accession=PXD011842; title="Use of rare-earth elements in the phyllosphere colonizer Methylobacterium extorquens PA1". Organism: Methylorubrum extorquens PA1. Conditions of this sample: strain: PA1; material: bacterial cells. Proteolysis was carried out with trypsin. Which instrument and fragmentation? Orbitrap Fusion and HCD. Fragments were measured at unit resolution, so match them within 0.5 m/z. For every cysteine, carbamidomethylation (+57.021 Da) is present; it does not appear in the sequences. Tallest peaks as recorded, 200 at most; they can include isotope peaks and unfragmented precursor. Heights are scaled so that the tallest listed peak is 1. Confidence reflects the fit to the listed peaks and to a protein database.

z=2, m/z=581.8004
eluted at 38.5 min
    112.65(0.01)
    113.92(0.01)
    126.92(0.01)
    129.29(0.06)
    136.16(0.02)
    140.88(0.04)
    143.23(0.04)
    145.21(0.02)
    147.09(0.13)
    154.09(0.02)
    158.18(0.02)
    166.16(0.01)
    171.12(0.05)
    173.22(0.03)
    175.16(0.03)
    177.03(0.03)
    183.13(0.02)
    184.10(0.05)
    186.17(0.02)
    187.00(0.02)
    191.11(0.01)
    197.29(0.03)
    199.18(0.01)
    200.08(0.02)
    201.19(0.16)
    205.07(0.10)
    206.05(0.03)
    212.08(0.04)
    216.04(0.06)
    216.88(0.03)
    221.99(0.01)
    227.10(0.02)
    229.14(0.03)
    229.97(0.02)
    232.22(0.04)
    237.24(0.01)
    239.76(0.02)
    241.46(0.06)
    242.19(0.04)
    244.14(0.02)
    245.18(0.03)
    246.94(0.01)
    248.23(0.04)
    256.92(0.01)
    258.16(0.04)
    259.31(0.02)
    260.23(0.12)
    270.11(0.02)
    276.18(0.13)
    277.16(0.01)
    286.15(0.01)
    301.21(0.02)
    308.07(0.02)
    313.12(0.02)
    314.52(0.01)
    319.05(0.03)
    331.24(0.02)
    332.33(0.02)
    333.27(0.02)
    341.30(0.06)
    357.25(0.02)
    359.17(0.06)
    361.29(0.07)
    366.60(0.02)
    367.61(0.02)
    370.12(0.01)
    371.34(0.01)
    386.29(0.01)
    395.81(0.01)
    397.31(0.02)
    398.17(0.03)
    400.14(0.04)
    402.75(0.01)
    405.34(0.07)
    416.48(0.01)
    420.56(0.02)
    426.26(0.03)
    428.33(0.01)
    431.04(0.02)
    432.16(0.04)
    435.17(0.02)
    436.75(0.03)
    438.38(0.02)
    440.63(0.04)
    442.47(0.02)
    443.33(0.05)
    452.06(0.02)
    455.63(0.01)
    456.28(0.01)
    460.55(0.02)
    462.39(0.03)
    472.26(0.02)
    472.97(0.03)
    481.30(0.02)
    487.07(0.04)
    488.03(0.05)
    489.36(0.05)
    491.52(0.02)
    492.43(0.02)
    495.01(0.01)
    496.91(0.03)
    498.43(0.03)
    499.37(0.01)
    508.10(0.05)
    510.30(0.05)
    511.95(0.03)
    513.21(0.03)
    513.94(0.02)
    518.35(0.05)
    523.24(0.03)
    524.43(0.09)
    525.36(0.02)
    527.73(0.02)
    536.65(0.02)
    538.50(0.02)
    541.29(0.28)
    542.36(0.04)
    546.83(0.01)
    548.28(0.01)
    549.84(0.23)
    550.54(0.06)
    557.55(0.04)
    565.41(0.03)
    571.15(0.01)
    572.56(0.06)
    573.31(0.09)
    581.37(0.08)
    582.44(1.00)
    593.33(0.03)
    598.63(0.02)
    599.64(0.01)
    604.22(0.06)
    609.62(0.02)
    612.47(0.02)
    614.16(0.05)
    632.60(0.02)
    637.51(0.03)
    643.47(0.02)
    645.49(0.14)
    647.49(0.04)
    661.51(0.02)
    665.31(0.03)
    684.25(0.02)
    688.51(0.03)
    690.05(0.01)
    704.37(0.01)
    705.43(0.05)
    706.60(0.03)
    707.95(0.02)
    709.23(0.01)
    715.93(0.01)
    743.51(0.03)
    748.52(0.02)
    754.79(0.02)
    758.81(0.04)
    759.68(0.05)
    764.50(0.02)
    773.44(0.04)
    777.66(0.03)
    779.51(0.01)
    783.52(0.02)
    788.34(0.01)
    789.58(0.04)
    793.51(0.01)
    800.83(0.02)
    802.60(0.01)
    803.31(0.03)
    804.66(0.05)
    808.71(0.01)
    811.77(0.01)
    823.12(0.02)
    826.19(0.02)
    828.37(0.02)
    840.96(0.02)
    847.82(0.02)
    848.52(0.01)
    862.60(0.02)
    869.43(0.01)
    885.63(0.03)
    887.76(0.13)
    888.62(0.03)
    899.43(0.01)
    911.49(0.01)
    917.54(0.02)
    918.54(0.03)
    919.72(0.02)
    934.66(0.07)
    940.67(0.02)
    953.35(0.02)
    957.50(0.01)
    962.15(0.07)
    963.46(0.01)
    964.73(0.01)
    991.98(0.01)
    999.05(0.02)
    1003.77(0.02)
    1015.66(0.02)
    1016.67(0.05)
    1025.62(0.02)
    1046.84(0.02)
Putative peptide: M(ox)GAEIFHTLK, probability 0.99
Mods: oxidation on M1
Matched intensity: 16%
Bonds covered: 9 of 9
Protein match: Enolase (eno, A9W6G9)
Position in protein: 181-190
Taxon: Methylorubrum extorquens
Neutral mass: 1161.586 Da
Annotated peaks: 147.09 is y1 | 260.23 is y2 | 361.29 is y3 | 498.43 is y4 | 645.49 is y5 | 887.76 is y7 | 1015.66 is y9 | 205.07 is b2 | 276.18 is b3 | 405.34 is b4 | 518.35 is b5 | 665.31 is b6 | 1016.67 is b9 | 258.16 is b3-H2O | 177.03 is a2 | 248.23 is a3 | 499.37 is y4 13C | 888.62 is y7 13C